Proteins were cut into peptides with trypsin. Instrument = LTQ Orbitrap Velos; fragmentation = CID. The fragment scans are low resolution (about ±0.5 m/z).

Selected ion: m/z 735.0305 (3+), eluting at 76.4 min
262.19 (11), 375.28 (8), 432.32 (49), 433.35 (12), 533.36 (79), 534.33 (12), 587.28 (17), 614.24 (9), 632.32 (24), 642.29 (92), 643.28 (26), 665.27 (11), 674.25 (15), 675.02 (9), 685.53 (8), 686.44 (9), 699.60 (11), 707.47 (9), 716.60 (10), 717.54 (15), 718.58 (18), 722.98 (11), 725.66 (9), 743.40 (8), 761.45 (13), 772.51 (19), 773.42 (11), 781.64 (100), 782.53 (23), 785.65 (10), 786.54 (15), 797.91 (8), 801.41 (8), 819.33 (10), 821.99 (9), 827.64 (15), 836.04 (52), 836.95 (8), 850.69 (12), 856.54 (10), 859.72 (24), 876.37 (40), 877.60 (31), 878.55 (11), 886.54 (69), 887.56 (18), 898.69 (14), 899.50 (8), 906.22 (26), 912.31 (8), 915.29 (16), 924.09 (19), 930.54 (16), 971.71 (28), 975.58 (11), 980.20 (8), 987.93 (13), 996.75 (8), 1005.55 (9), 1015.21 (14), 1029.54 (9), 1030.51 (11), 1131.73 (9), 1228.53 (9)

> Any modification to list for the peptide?
No modifications to list.

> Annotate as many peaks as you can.
y2 262.19
y3 375.28
y4 432.32
y5 533.36
y6 632.32
y7 761.45
y8 876.37
y9 975.58
y12^2 674.25
y14^2 781.64
y16^2 859.72
y17^2 924.09
y18^2 987.93
b6 642.29
b8 856.54
b11 1228.53
b14^2 786.54
b15^2 836.04
b16^2 886.54
b18^2 971.71
b19^2 1015.21
b7 or y7-H2O 743.40
y4 isotope 433.35
y5 isotope 534.33
b6 isotope 643.28

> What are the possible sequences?
DLQEGVTLNEEVDEVTGLSR
Certainty: 0.99
Could also be: none close